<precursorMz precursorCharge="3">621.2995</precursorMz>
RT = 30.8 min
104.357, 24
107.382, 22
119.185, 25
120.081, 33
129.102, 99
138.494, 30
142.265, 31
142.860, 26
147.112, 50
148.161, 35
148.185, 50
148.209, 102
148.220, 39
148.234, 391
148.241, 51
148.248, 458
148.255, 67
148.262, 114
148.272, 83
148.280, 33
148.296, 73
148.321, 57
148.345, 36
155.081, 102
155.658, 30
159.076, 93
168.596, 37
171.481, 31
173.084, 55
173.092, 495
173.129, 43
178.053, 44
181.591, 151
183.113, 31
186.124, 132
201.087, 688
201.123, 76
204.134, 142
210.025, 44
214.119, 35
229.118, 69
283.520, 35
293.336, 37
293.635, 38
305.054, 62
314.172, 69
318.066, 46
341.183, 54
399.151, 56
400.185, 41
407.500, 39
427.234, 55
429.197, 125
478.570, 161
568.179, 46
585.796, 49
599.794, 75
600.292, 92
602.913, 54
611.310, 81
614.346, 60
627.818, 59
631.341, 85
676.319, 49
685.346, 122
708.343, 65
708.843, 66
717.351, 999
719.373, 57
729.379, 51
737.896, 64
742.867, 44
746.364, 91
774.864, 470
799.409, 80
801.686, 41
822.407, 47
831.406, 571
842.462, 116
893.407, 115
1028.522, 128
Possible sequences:
  AELDPDKTVM[Oxidation]DNLAEGK - more likely than not, 75%
  AELDPDKTVM[Oxidation]DNIAEGK - less likely, 25%
The sequence fits with Ile and with Leu.
Neutral mass: 1860.877 Da
Annotation, assuming the first: 129.102 -> y1-18 | 147.112 -> y1 | 173.092 -> a2 | 173.129 -> int TV-28 | 183.113 -> int TV-18 | 186.124 -> y2-18 | 201.087 -> b2 | 201.123 -> int TV | 204.134 -> y2 | 229.118 -> int LD | 314.172 -> b3 | 341.183 -> int PDK | 429.197 -> b4 | 611.310 -> y11(2+) | 631.341 -> y6 | 685.346 -> y13-64(2+) | 708.343 -> y13-18(2+) | 708.843 -> y13-17(2+) | 717.351 -> y13(2+) | 742.867 -> y14-64(2+) | 746.364 -> y7 | 774.864 -> y14(2+) | 799.409 -> y15-64(2+) | 822.407 -> y15-18(2+) | 831.406 -> y15(2+) | 893.407 -> y8

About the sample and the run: Protease used: trypsin. Data acquired on Orbitrap Eclipse.